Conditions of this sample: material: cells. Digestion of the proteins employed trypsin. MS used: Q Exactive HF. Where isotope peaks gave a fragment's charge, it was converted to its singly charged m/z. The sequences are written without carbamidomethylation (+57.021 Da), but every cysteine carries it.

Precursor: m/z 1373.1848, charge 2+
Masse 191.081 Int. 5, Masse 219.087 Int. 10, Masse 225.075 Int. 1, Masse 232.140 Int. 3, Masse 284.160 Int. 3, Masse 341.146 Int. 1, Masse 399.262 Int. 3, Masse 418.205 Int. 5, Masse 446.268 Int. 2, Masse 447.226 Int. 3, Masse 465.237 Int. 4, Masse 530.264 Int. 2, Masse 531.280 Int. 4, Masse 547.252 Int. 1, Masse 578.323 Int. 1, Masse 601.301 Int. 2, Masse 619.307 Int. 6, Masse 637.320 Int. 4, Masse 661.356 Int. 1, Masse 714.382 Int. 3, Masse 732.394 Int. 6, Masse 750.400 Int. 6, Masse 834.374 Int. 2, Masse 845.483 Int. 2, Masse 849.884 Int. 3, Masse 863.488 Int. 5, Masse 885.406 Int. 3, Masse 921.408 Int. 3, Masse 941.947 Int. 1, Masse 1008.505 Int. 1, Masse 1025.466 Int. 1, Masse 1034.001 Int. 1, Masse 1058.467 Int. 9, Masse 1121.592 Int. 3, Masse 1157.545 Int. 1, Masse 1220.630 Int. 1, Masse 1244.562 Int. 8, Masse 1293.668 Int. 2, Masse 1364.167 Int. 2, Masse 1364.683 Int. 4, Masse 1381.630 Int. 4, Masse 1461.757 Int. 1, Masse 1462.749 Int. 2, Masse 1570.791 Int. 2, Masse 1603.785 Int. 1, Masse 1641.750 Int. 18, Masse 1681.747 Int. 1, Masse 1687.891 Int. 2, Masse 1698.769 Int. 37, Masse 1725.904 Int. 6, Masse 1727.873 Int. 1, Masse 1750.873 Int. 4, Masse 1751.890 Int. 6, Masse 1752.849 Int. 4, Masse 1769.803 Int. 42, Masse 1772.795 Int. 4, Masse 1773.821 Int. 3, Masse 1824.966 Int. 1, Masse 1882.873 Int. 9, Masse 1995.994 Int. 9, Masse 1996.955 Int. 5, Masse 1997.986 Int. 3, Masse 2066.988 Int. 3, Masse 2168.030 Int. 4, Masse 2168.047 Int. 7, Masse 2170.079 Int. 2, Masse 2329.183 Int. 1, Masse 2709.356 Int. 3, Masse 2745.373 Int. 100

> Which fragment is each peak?
| m/z | ion |
|---|---|
| 232.140 | y2 |
| 418.205 | y4 |
| 547.252 | y5 |
| 834.374 | y7 |
| 921.408 | y8 |
| 1058.467 | y9 |
| 1157.545 | y10 |
| 1244.562 | y11 |
| 1381.630 | y12 |
| 1641.750 | y14 |
| 1698.769 | y15 |
| 849.884 | y15^2 |
| 1769.803 | y16 |
| 885.406 | y16^2 |
| 1882.873 | y17 |
| 941.947 | y17^2 |
| 1995.994 | y18 |
| 2066.988 | y19 |
| 1034.001 | y19^2 |
| 2168.047 | y20 |
| 465.237 | b4 |
| 578.323 | b5 |
| 750.400 | b7 |
| 863.488 | b8 |
| 1687.891 | b16 |
| 1824.966 | b17 |
| 1681.747 | y15-NH3 |
| 284.160 | b3-H2O |
| 447.226 | b4-H2O |
| 661.356 | b6-H2O |
| 732.394 | b7-H2O |
| 845.483 | b8-H2O |
| 1364.167 | precursor-H2O^2 |
| 1364.683 | precursor-NH3^2 |
| 2745.373 | precursor |
| 399.262 | int. ITAL |

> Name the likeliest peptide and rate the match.
ISTYITALIAGPYHSVHSTWEGEGR
Reliability: 99%